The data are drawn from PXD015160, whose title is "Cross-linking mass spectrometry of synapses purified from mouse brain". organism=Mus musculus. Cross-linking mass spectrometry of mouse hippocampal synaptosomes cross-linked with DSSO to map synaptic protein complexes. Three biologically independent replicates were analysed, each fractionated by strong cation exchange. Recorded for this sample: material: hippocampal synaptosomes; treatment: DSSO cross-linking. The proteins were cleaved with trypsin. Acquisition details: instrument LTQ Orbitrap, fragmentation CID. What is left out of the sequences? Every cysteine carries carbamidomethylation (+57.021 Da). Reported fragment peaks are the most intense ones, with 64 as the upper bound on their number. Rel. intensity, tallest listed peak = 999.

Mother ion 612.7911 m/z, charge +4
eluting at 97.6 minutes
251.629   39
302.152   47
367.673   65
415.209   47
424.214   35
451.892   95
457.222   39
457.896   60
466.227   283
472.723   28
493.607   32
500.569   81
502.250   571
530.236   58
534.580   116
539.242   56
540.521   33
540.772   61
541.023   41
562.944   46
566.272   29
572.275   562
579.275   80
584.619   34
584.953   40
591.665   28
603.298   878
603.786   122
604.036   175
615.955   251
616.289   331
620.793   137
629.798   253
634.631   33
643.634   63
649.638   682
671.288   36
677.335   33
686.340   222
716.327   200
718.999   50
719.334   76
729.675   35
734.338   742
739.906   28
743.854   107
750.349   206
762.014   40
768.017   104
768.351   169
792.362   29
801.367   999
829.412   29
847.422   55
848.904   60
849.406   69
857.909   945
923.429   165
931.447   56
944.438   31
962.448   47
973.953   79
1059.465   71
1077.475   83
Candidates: {"KRDEESSVPETIDDLMTPEEK": "99%"}
Matched intensity: 89%
Bonds covered: 10 of 20
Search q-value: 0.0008
Protein match: Intermembrane lipid transfer protein VPS13C (Vps13c, Q8BX70)
Position in protein: 484-504
Organism: Mus musculus
Stretches of unproven order: K1-V8, P9-E10, P18-E20
Fragment matches:
y4(2+)	251.629
y5(2+)	302.152
y6(2+)	367.673
y7-18(2+)	415.209
y7(2+)	424.214
b8-18(2+)	457.222
b12(3+)	457.896
b8(2+)	466.227
y8-18(2+)	472.723
y4	502.250
y9-18(2+)	530.236
b14(3+)	534.580
y9(2+)	539.242
b15(3+)	572.275
b10(2+)	579.275
y5	603.298
b16(3+)	615.955
b16(3+) M+1	616.289
b11-18(2+)	620.793
b11(2+)	629.798
b17(3+)	649.638
internal PETIDD	671.288
b12-18(2+)	677.335
b12(2+)	686.340
y6-18	716.327
y6	734.338
b13(2+)	743.854
y13-18(2+)	750.349
b20(3+)	768.017
b20(3+) M+1	768.351
b14-18(2+)	792.362
b14(2+)	801.367
y7-18	829.412
y7	847.422
b15-18(2+)	848.904
b15-18(2+) M+1	849.406
b15(2+)	857.909
b16(2+)	923.429
b8	931.447
y8-18	944.438
y8	962.448
b17(2+)	973.953
y9-18	1059.465
y9	1077.475